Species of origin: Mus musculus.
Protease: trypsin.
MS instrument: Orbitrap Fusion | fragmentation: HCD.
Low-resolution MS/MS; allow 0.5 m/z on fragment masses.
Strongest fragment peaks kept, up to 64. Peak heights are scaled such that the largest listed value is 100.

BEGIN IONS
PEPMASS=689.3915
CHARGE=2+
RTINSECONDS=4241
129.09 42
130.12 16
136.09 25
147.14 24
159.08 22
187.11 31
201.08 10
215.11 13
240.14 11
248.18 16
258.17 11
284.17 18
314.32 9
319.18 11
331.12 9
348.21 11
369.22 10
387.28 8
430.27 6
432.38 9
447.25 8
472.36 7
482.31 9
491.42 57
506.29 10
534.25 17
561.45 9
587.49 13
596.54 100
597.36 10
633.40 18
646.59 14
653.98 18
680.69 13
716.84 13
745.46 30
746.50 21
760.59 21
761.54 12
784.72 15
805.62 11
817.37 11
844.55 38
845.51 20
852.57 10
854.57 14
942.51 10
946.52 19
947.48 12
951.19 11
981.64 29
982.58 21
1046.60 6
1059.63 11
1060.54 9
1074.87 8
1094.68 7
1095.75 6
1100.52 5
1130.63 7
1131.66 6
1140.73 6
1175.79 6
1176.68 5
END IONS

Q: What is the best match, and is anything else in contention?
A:
1. ADPLHVALEIATK, probability 99%

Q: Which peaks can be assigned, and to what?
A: 129.09 -> y1-H2O, 147.14 -> y1, 159.08 -> a2, 187.11 -> b2, 248.18 -> y2, 284.17 -> b3, 319.18 -> y3, 369.22 -> a4, 432.38 -> y4, 491.42 -> y9++, 506.29 -> a5, 534.25 -> b5, 561.45 -> y5, 596.54 -> y11++, 633.40 -> b6, 653.98 -> y12++, 680.69 -> parent-H2O++, 745.46 -> y7, 817.37 -> b8, 844.55 -> y8, 845.51 -> y8 13C, 946.52 -> b9, 947.48 -> b9 13C, 981.64 -> y9, 982.58 -> y9 13C, 1059.63 -> b10, 1060.54 -> b10 13C, 1094.68 -> y10, 1095.75 -> y10 13C, 1130.63 -> b11, 1131.66 -> b11 13C

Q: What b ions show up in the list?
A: b2, b3, b5, b6, b8, b9, b10 and b11.